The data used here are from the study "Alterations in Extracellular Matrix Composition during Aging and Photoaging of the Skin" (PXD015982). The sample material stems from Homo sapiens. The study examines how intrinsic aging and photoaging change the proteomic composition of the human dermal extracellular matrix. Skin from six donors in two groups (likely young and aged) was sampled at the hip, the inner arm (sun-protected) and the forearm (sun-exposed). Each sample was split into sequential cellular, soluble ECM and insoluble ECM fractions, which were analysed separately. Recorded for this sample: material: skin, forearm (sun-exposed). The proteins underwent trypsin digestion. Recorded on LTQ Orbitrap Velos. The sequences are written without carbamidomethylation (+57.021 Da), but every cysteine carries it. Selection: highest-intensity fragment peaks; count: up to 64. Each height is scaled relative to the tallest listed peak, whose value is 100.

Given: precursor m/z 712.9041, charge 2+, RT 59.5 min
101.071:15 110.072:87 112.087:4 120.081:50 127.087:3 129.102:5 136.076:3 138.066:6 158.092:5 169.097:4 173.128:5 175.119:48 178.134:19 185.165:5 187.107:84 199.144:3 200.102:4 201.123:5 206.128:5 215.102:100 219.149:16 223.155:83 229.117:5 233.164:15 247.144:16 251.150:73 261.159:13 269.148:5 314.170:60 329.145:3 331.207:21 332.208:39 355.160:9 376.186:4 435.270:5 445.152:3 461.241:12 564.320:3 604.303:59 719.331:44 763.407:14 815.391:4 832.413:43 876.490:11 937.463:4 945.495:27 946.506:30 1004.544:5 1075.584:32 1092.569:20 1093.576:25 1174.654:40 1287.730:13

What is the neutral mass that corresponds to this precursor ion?
Multiplying (m/z − 1.00728) by 2 gives a neutral mass of 1423.794 Da.

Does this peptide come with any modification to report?
No, none to report.

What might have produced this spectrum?
#1 HLVAQLAQEIFR: almost certain, 99%

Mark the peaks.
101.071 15 Q immonium
110.072 87 H immonium
112.087 4 R-NH3 immonium
120.081 50 F immonium
127.087 3 none
129.102 5 none
136.076 3 none
138.066 6 none
158.092 5 y1-NH3
169.097 4 none
173.128 5 none
175.119 48 y1
178.134 19 none
185.165 5 none
187.107 84 none
199.144 3 none
200.102 4 int(AQ)
201.123 5 none
206.128 5 none
215.102 100 none
219.149 16 none
223.155 83 a2
229.117 5 none
233.164 15 int(IF-CO)
247.144 16 none
251.150 73 b2
261.159 13 int(IF)
269.148 5 none
314.170 60 none
329.145 3 int(AQE)
331.207 21 none
332.208 39 b3-H2O
355.160 9 none
376.186 4 none
435.270 5 y3
445.152 3 none
461.241 12 none
564.320 3 none
604.303 59 none
719.331 44 none
763.407 14 y6
815.391 4 none
832.413 43 none
876.490 11 y7
937.463 4 none
945.495 27 none
946.506 30 none
1004.544 5 y8
1075.584 32 y9
1092.569 20 none
1093.576 25 none
1174.654 40 y10
1287.730 13 y11

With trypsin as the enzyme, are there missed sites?
Missed sites: 0.